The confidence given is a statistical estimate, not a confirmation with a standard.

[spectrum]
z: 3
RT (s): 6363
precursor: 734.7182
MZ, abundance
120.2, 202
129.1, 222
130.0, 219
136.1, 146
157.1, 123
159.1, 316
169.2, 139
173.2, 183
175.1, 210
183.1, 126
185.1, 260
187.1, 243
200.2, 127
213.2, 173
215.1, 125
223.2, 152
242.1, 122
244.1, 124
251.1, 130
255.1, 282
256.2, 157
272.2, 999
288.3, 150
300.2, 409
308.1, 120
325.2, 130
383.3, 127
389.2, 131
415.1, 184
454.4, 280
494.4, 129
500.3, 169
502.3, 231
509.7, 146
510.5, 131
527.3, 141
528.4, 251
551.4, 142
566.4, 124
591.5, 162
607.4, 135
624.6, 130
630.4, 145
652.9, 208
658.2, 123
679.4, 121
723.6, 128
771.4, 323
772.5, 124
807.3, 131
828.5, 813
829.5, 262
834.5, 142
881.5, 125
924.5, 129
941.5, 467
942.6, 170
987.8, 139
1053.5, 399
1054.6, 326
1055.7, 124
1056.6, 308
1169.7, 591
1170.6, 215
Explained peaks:
mz,ion
175.1,y1
288.3,y2
591.5,y5
1053.5,y9
527.3,y9 2+
157.1,y1-H2O
834.5,y7-NH3
828.5,y15-H2O 2+
325.2,b3-H2O
383.3,b4-NH3
881.5,b9-H2O
566.4,b11-H2O 2+
120.2,immonium F
1054.6,y9 13C
Proposed peptide: QTLGEAAVEHITTFLSSELR (prob. 0.60)
Observed mass: 2201.133 Da

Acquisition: Organism of origin: Mycolicibacterium smegmatis. Digestion enzyme: trypsin. Mass spectrometer: Orbitrap Fusion. Expect fragment mass errors of up to 0.5 m/z.